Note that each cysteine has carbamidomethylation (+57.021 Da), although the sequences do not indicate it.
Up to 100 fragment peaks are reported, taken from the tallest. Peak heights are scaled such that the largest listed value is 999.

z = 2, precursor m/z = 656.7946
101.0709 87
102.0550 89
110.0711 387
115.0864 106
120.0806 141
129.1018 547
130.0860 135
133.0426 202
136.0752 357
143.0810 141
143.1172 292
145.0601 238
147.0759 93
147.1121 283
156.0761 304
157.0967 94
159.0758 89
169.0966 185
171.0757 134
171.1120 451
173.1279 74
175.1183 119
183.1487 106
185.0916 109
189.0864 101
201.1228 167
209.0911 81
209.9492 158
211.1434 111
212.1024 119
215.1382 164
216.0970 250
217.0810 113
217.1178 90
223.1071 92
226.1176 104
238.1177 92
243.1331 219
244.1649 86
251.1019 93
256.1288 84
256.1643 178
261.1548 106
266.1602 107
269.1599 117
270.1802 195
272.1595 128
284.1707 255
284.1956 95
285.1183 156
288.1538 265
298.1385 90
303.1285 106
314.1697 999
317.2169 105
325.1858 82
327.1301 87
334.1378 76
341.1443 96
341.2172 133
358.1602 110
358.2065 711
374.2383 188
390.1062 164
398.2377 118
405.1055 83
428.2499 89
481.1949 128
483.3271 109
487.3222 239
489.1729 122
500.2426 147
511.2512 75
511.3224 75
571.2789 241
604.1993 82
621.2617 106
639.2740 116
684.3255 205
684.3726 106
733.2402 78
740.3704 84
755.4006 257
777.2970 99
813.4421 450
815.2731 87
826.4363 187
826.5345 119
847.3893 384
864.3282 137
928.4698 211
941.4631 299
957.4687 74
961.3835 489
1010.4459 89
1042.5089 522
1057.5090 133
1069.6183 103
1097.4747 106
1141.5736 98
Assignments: [(101.07, "Q immonium"), (102.06, "E immonium"), (110.07, "H immonium"), (136.08, "Y immonium"), (145.06, "b2"), (156.08, "y1"), (216.10, "b3"), (269.16, "y2"), (285.12, "b4-H2O"), (303.13, "b4"), (684.33, "y6"), (847.39, "y7"), (1010.45, "y8"), (1097.47, "y9")]
Peptide: SGASYYGEQTLH (confidence 90%)
Calculated mass: 1311.5731 Da | Error: +1.1 ppm | Bond coverage: 7 of 11 | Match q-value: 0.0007 | Source protein: Eukaryotic translation initiation factor 2A (LOC116291710, A0A6P8HG29) | Protein positions: 246-257 | Measured neutral mass: 1311.575 Da | Stretches of unproven order: S1-G2, G7-T10

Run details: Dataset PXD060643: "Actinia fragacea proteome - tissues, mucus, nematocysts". Material from Actinia fragacea was analysed. Sample details: extract: SDT buffer protein extract, trypsin digest. Digest: trypsin. Spectra from Q Exactive HF.